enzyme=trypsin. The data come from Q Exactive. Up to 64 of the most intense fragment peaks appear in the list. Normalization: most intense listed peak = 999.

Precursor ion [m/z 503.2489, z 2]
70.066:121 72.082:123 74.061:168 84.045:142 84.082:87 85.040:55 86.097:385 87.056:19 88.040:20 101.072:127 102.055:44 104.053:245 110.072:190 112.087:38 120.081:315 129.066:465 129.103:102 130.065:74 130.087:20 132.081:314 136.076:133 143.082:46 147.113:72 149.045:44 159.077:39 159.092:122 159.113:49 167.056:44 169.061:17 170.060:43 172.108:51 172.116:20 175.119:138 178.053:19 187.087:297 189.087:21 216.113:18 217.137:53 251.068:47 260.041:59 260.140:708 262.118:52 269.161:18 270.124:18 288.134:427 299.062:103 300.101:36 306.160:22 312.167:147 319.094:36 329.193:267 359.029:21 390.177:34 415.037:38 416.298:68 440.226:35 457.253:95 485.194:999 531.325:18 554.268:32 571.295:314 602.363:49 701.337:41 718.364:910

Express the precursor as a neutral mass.
1004.483 Da, where the mass equals 2 times (m/z − 1.00728).

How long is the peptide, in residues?
The peptide is 8 residues long.

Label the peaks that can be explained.
70.066: immonium P; 74.061: a1; 84.045: immonium Q-17; 87.056: immonium N; 101.072: immonium Q; 112.087: immonium R-17; 120.081: immonium F; 159.092: immonium W; 175.119: y1; 260.140: a2; 262.118: int. FN; 270.124: b2-18; 288.134: b2; 312.167: y3-17; 329.193: y3; 390.177: int. FNQ; 440.226: y4-17; 457.253: y4; 554.268: y5-17; 571.295: y5; 701.337: y6-17; 718.364: y6

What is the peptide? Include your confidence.
TWFNQPGR (99%)

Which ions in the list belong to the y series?
y1, y3, y4, y5 and y6.

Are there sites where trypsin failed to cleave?
Missed sites: 0.

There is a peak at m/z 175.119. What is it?
m/z 175.119: y1, the last residue (R), charge 1+.

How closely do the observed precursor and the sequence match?
We calculate m/z 503.2487, so the error is +0.4 ppm.